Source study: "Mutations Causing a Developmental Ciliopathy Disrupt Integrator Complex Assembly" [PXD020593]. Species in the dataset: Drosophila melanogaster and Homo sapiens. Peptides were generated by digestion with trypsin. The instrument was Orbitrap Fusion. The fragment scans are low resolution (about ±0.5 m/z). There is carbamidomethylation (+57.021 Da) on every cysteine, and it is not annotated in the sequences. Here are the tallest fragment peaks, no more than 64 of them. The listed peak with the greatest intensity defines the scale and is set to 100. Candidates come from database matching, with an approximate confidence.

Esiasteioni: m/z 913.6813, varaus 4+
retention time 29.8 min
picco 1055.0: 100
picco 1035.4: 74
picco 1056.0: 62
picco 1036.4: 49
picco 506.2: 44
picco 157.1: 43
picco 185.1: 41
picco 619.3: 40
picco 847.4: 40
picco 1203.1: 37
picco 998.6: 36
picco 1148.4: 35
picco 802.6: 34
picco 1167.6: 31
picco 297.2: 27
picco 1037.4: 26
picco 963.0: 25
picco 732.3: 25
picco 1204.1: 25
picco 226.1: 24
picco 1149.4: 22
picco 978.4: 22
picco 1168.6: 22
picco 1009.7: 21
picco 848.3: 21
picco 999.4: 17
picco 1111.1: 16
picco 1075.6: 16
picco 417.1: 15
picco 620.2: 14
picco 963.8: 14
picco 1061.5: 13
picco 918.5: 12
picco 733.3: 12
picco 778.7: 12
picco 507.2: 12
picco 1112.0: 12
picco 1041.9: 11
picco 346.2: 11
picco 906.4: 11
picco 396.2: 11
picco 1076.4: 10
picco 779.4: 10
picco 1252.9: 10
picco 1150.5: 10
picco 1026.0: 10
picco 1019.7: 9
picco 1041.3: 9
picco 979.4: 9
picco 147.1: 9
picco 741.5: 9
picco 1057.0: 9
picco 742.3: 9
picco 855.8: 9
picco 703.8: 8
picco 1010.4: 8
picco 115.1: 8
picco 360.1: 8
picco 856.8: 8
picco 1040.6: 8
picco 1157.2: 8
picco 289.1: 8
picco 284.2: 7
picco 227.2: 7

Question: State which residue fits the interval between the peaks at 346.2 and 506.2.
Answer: Difference 160.0, in line with cysteine (C) with carbamidomethylation (residue mass 160.0).

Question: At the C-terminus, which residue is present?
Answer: K (lysine).

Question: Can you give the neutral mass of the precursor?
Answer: Neutral mass = 4 × (m/z − 1.00728) = 3650.696 Da.

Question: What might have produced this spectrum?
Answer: AIVDCGFEHPSEVQHECIPQAVLGMDILCQAK [99%]

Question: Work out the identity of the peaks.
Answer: 147.1 -> y1, 346.2 -> y3, 506.2 -> y4, 619.3 -> y5, 732.3 -> y6, 847.4 -> y7, 978.4 -> y8, 1035.4 -> y9, 1148.4 -> y10, 1041.9 -> y18++, 185.1 -> b2, 284.2 -> b3, 918.5 -> b16++, 998.6 -> b17++, 1055.0 -> b18++, 703.8 -> b18+++, 1167.6 -> b20++, 778.7 -> b20+++, 1203.1 -> b21++, 802.6 -> b21+++, 1252.9 -> b22++, 157.1 -> a2, 507.2 -> y4 iso1, 620.2 -> y5 iso1, 733.3 -> y6 iso1, 848.3 -> y7 iso1, 979.4 -> y8 iso1, 1036.4 -> y9 iso1, 1149.4 -> y10 iso1

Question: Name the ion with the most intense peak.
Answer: m/z 1055.0 represents b18++, namely the first 18 residues (AIVDCGFEHPSEVQHECI), charge 2+.

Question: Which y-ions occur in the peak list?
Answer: y1, y3, y4, y5, y6, y7, y8, y9, y10 and y18.

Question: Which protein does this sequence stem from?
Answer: ATP-dependent RNA helicase WM6 (Hel25E, Q27268, Drosophila melanogaster), residues 55 to 86.